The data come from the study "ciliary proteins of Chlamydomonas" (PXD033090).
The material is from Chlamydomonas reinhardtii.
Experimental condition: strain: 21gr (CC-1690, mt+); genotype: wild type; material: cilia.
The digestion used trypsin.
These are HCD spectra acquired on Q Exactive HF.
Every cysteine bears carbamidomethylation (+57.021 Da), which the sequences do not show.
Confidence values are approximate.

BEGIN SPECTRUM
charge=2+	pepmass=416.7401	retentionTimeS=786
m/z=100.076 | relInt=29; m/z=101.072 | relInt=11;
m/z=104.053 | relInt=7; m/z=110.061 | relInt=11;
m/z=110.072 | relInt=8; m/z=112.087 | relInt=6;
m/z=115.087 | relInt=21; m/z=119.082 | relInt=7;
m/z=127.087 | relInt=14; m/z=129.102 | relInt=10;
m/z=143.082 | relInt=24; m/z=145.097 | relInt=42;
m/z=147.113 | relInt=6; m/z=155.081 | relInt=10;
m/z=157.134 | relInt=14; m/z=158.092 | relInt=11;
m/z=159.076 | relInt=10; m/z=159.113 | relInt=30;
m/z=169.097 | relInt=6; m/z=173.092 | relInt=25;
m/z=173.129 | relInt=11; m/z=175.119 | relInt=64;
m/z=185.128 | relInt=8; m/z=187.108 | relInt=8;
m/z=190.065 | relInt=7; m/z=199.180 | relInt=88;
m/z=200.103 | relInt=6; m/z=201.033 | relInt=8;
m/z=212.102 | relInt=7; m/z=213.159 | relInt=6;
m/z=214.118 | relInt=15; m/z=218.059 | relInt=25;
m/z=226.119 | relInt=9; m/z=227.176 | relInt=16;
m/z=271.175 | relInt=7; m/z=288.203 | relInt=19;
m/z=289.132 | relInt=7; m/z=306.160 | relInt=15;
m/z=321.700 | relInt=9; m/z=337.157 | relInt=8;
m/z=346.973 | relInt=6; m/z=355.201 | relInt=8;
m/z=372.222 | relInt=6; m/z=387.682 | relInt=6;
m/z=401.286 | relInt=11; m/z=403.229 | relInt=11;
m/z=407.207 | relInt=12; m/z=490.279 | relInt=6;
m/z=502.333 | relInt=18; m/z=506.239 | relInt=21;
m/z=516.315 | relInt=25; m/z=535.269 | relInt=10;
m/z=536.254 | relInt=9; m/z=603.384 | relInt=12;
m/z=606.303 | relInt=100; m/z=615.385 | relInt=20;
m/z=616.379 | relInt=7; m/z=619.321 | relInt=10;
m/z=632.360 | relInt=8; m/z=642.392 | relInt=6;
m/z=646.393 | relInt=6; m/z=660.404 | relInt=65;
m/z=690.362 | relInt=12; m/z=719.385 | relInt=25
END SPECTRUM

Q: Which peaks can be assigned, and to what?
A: 175.119 is y1 +R, 306.160 is y2 +M, 407.207 is y3 +T, 535.269 is y4 +Q, 606.303 is y5 +A, 719.385 is y6 +I, 227.176 is b2 +LI, 158.092 is y1-NH3, 289.132 is y2-NH3, 199.180 is a2, 101.072 is Q immonium, 104.053 is M immonium, 112.087 is R-NH3 immonium

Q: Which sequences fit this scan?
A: LIAQTMR
Probability correct: 0.99
Apparently also in the isolation window: ATGTTILR, 2+, precursor 416.75. Ions: 173.092 is b2, 288.203 is y2, 401.286 is y3, 502.333 is y4, 603.384 is y5, 660.404 is y6